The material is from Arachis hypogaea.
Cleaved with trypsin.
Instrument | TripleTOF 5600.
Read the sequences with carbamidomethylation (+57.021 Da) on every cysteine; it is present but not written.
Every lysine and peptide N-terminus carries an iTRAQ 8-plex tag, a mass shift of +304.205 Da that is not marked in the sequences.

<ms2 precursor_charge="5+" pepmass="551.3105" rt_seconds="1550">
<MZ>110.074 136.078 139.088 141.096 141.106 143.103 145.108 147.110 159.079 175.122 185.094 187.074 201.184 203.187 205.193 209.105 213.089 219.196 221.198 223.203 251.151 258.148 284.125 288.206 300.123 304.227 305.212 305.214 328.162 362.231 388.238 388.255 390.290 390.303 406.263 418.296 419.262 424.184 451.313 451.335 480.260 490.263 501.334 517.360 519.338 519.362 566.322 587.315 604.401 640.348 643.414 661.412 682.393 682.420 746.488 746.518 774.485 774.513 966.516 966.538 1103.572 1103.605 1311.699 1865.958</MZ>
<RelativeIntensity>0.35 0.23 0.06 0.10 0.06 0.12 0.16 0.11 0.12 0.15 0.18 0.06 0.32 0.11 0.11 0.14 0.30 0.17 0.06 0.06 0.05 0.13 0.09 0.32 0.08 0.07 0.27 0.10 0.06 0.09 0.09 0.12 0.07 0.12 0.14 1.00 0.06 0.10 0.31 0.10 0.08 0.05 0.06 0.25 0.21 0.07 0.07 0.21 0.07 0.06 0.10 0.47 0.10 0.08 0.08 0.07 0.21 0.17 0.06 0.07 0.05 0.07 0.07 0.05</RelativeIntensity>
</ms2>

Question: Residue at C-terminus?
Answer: Lysine, i.e. K.

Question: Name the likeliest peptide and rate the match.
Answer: LVSGLIPDAGTIHAHGEETVK [0.99]

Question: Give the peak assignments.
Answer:
110.07 Imm-H
284.13 internal PDA
305.21 tag ion
390.30 a1
418.30 b1
451.31 y1
517.36 b2
604.40 b3
643.41 b4-H2O
661.41 b4
774.51 b5
966.54 y6
1103.61 y7
1311.70 y9
1865.96 y15

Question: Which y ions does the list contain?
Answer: y1, y6, y7, y9 and y15.

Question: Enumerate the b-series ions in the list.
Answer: b1, b2, b3, b4 and b5.